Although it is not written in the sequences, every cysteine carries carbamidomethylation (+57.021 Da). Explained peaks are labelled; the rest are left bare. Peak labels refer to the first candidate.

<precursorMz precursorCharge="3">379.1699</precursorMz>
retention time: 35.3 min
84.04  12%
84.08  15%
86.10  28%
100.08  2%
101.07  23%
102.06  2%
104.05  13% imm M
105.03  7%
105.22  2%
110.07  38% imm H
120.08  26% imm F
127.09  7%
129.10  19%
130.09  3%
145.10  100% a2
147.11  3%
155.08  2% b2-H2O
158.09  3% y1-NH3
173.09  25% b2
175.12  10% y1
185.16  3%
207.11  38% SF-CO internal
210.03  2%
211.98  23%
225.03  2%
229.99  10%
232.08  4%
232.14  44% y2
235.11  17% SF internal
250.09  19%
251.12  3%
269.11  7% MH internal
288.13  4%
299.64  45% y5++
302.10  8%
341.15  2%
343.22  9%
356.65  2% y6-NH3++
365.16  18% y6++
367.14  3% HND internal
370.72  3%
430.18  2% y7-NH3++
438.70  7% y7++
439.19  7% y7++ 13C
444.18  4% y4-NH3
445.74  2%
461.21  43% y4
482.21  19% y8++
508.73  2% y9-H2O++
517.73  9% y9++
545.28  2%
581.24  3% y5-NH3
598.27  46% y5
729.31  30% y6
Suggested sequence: TASFMHNDGR, 0.99
Theoretical neutral mass: 1134.4876 Da; Share of listed intensity explained: 72%; Bond coverage: 8 of 9; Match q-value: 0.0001; Source protein: Protein ELC (ELC, Q9LHG8); Position in protein: 55-64; Organism: Arabidopsis thaliana; Observed mass: 1134.488 Da; Stretches of unproven order: N7-D8

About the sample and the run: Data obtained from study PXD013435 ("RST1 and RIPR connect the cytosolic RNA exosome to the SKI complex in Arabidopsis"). Species: Arabidopsis thaliana. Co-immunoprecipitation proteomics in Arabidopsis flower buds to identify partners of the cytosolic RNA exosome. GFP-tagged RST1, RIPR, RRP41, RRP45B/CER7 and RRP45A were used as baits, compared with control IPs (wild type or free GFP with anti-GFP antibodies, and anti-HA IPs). The peptides result from digestion with trypsin. Run on Q Exactive.